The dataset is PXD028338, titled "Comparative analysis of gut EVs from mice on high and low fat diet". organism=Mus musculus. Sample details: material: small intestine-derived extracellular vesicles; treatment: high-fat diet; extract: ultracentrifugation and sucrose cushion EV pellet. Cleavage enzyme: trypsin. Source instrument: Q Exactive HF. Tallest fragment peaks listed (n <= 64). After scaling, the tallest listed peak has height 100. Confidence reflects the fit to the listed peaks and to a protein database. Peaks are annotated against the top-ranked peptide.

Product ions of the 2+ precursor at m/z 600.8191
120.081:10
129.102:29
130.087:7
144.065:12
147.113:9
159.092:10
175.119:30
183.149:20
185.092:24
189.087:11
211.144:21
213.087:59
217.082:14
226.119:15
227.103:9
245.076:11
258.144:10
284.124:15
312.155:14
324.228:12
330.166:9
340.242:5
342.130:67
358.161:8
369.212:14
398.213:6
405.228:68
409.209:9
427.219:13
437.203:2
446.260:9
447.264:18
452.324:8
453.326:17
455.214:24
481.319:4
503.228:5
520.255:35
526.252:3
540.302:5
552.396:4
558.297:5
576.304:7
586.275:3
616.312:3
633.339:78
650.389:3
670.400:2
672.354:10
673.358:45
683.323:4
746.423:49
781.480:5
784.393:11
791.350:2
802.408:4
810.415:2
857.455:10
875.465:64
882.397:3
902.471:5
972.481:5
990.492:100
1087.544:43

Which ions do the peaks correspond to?
y1 175.119, a2 183.149, internal-PD-CO 185.092, b2 211.144, internal-PD 213.087, internal-DE-CO 217.082, internal-DE 245.076, internal-PDE 342.130, internal-DEI 358.161, y3 405.228, a4 427.219, b4-H2O 437.203, b4 455.214, y4-NH3 503.228, y4 520.255, y5-NH3 616.312, y5 633.339, internal-PDEIID 683.323, y6 746.423, y7-H2O 857.455, y7 875.465, y8-H2O 972.481, y8 990.492, y9 1087.544

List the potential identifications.
* IPDEIIDMVR: 99%